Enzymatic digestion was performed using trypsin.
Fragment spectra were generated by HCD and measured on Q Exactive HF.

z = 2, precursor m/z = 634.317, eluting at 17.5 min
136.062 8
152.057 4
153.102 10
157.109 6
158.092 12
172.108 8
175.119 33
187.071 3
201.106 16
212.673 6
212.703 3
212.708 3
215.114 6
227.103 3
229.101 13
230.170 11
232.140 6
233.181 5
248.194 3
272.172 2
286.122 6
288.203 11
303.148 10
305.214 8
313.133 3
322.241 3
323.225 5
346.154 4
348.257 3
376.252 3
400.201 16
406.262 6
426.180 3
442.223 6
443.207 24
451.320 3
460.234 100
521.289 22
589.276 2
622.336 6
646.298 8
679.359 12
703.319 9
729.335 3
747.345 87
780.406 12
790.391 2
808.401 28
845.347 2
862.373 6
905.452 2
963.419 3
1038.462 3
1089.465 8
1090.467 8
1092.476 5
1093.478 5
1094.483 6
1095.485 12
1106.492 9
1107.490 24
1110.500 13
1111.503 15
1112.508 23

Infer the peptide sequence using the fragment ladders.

Precursor at m/z 634.317 and 2+, hence neutral mass 1266.619 Da.

Reading the y ions from the C-terminus, with water plus a proton (19.018) as the start:
y1 175.119: +156.101 = R
y2 232.140: +57.021 = G
y4 460.234: +228.094 = a gap that fits D + L/I, or E + V, or M + P, or N + N (order open)
y5 589.276: +129.042 = E
y6 646.298: +57.022 = G
y7 747.345: +101.047 = T
y8 862.373: +115.028 = D
Last y ion to MH+: 405.25 = T with the terminal +304.21

b ions in order from the N-terminus, measured from a proton (1.007):
b1 406.262: +405.255 = T with the terminal +304.21
b2 521.289: +115.027 = D
b3 622.336: +101.047 = T
b4 679.359: +57.023 = G
b5 808.401: +129.042 = E
b6 905.452: +97.051 = P
From the last b ion to the whole peptide (MH+, less water): 344.16 = a stretch that the mass alone does not identify

The complement of y 232.140 lies 131.04 from b 905.452: M

Answer: the peptide is (+304.21)-TDTGEPMGR, with calculated mass 1266.620 Da.

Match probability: 99%
Matched peaks: y1-H2O (157.109), y1-NH3 (158.092), y1 (175.119), internal GE (187.071), internal PM-CO (201.106), y2-NH3 (215.114), internal EP (227.103), internal PM (229.101), y2 (232.140), internal PMG (286.122), tag ion (305.214), y3-NH3 (346.154), b1 (406.262), y4-H2O (442.223), y4-NH3 (443.207), y4 (460.234), b2 (521.289), y5 (589.276), b3 (622.336), y6 (646.298), b4 (679.359), y7-H2O (729.335), y7 (747.345), a5 (780.406), b5-H2O (790.391), b5 (808.401), y8-NH3 (845.347), y8 (862.373), b6 (905.452)